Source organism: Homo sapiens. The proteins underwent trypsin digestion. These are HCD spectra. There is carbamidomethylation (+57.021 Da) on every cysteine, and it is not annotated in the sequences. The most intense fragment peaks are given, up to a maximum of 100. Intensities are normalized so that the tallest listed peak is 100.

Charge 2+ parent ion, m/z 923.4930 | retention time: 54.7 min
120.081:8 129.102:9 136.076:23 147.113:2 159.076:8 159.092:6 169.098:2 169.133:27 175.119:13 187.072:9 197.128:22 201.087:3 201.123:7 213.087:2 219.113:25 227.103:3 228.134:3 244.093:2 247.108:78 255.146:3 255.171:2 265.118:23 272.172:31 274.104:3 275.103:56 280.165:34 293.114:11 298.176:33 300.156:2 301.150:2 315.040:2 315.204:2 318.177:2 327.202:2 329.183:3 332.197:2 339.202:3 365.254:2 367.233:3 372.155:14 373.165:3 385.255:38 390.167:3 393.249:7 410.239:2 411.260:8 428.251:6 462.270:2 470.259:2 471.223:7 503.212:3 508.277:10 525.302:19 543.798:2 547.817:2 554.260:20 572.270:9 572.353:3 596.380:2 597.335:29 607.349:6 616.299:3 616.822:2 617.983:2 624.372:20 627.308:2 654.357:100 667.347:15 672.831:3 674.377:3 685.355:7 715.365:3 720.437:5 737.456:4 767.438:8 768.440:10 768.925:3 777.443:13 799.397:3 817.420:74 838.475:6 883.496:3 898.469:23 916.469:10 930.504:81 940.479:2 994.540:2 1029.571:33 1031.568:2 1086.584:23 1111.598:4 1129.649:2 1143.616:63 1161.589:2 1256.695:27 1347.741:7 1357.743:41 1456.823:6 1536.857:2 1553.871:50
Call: [+42.0106]-SYPVTLNVLYGPDLPR (prob. 0.99)
Formula: C86H132N20O25 | Error: +2.3 ppm | Share of listed intensity explained: 74%
Matched peaks:
136.076	imm. Y
169.133	PV-28 internal
175.119	y1
197.128	PV internal
201.123	VT internal
213.087	PD internal
228.134	LN internal
255.146	y2-17
265.118	a2
272.172	y2
275.103	b2-18
280.165	PVT-18 internal
293.114	b2
298.176	PVT internal
327.202	LNV internal
329.183	TLN internal
372.155	b3-18
385.255	y3
390.167	b3
411.260	PVTL internal
428.251	VTLN internal
471.223	b4-18
525.302	PVTLN internal
572.270	b5-18
597.335	y5
624.372	PVTLNV internal
654.357	y6
685.355	b6-18
768.440	y14-18^2
768.925	y14-17^2
777.443	y14^2
799.397	b7-18
817.420	b7
898.469	b8-18
916.469	b8
930.504	y8
1029.571	b9
1143.616	y10
1256.695	y11
1357.743	y12
1456.823	y13
1536.857	y14-17
1553.871	y14